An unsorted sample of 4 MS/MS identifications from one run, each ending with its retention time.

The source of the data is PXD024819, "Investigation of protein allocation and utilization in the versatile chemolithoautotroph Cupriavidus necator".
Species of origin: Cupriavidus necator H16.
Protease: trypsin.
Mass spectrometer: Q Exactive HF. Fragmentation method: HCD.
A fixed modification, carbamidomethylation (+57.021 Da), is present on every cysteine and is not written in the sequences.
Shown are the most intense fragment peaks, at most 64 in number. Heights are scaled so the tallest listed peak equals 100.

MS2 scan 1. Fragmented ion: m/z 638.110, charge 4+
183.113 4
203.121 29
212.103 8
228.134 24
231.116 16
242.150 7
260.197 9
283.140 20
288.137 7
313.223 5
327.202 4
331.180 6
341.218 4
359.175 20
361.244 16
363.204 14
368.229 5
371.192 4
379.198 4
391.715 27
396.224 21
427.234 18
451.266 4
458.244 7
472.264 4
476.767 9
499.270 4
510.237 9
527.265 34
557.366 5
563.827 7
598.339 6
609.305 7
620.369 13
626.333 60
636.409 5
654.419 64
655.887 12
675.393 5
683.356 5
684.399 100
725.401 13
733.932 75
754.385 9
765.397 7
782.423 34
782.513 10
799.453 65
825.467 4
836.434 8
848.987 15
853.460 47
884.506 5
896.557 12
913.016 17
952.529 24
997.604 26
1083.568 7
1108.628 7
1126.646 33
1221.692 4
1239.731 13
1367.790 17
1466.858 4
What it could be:
- PNALMVVGAVMVGAIETNKPPVTLK [99%]
Peak identities: 203.121 [int MV-CO], 212.103 [b2], 228.134 [int VGA], 231.116 [int MV], 242.150 [int GAI], 260.197 [y2], 283.140 [b3], 288.137 [int MVG], 327.202 [int VVGA], 341.218 [int VGAI], 359.175 [int GAVM], 361.244 [y3], 368.229 [a4], 371.192 [int GAIE], 379.198 [b4-NH3], 396.224 [b4], 499.270 [a5], 510.237 [b5-NH3], 527.265 [b5], 557.366 [y5], 563.827 [y10++], 598.339 [a6], 609.305 [b6-NH3], 620.369 [y11++], 626.333 [b6], 636.409 [y6-H2O], 654.419 [y6], 655.887 [y12++], 675.393 [y13-H2O++], 684.399 [y13++], 725.401 [b7], 733.932 [y14++], 765.397 [b8-NH3], 782.423 [b8], 782.513 [y7], 799.453 [y15++], 825.467 [a9], 836.434 [b9-NH3], 848.987 [y16++], 853.460 [b9], 884.506 [y17++], 896.557 [y8], 913.016 [y18++], 952.529 [b10], 997.604 [y9], 1083.568 [b11], 1108.628 [y10-H2O], 1126.646 [y10], 1239.731 [y11], 1367.790 [y13], 1466.858 [y14]
Elution time: 67.3 minutes

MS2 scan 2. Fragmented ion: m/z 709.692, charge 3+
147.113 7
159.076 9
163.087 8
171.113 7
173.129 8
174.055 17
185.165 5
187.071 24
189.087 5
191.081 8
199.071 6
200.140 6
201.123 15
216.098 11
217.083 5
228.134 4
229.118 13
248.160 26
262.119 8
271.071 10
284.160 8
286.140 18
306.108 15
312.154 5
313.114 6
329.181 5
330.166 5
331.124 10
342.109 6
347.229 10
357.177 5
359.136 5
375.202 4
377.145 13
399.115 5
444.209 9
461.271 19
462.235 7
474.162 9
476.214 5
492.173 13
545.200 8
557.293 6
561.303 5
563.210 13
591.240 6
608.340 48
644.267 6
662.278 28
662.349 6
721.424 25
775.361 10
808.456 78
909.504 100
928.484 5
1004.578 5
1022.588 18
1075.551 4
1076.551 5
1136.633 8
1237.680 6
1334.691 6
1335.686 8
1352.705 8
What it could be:
- ADW(kyn)DAVIDTNLTSLFNVTK [90%]
Peak identities: 147.113 [y1], 159.076 [a2], 171.113 [int AV], 173.129 [int SL-CO], 187.071 [b2], 189.087 [int TS], 199.071 [int DT-H2O], 200.140 [int NL-CO], 201.123 [int SL], 216.098 [int TN], 217.083 [int DT], 228.134 [int NL], 229.118 [int ID], 248.160 [y2], 262.119 [int FN], 286.140 [int DAV], 306.108 [int DW(kyn)], 312.154 [int IDT-H2O], 313.114 [int DTN-H2O], 329.181 [int TNL], 330.166 [int IDT], 331.124 [int DTN], 347.229 [y3], 359.136 [b3-H2O], 375.202 [int LFN], 377.145 [b3], 444.209 [int IDTN], 461.271 [y4], 462.235 [int SLFN], 474.162 [b4-H2O], 476.214 [int W(kyn)DAV], 492.173 [b4], 545.200 [b5-H2O], 563.210 [b5], 608.340 [y5], 644.267 [b6-H2O], 662.278 [b6], 721.424 [y6], 775.361 [b7], 808.456 [y7], 909.504 [y8], 1004.578 [y9-H2O], 1022.588 [y9], 1136.633 [y10], 1237.680 [y11], 1334.691 [y12-H2O], 1335.686 [y12-NH3], 1352.705 [y12]
Elution time: 70.0 minutes

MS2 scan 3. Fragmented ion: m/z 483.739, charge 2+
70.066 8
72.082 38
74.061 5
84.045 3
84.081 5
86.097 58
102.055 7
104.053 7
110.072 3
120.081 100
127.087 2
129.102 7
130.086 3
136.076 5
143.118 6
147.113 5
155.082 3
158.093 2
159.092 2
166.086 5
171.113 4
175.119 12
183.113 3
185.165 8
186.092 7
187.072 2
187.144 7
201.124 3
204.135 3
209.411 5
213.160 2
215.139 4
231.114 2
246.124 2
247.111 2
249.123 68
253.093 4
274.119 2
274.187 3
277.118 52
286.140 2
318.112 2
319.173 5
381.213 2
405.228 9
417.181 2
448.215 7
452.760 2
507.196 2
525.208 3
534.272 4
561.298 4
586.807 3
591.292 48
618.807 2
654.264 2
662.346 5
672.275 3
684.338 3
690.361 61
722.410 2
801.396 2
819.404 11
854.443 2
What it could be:
- FEVGEMVR [99%]
Peak identities: 72.082 [imm. V], 84.045 [imm. E-H2O], 102.055 [imm. E], 104.053 [imm. M], 120.081 [imm. F], 158.093 [y1-NH3], 175.119 [y1], 187.072 [int GE], 231.114 [int MV], 249.123 [a2], 274.187 [y2], 277.118 [b2], 286.140 [int EVG], 318.112 [int GEM], 405.228 [y3], 417.181 [int VGEM], 534.272 [y4], 591.292 [y5], 690.361 [y6], 801.396 [y7-H2O], 819.404 [y7]
Elution time: 37.0 minutes

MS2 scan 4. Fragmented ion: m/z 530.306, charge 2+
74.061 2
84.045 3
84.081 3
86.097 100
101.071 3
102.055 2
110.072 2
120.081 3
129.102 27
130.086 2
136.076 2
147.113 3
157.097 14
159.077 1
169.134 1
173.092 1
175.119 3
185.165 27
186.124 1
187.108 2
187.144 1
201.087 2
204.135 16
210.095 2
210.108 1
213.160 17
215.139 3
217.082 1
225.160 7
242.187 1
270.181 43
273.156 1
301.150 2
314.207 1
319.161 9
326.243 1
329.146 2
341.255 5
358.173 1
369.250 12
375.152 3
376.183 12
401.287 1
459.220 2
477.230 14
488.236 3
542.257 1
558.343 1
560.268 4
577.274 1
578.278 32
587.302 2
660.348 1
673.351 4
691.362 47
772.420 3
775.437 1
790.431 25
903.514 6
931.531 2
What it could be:
- GVIVITTGN(deam)GK [99%]
Peak identities: 74.061 [imm. T], 84.081 [imm. K-NH3], 86.097 [imm. L/I], 129.102 [a2], 130.086 [y1-NH3], 147.113 [y1], 157.097 [b2], 159.077 [int TG], 185.165 [int VI-CO], 186.124 [y2-H2O], 187.108 [y2-NH3], 187.144 [int IT-CO], 204.135 [y2], 213.160 [int VI], 215.139 [int IT], 242.187 [a3], 270.181 [b3], 301.150 [y3-H2O], 314.207 [int VIT], 319.161 [y3], 326.243 [int IVI], 341.255 [a4], 358.173 [y4-H2O], 369.250 [b4], 375.152 [int TTGN(deam)], 376.183 [y4], 459.220 [y5-H2O], 477.230 [y5], 560.268 [y6-H2O], 578.278 [y6], 673.351 [y7-H2O], 691.362 [y7], 772.420 [y8-H2O], 790.431 [y8], 903.514 [y9]
Elution time: 34.5 minutes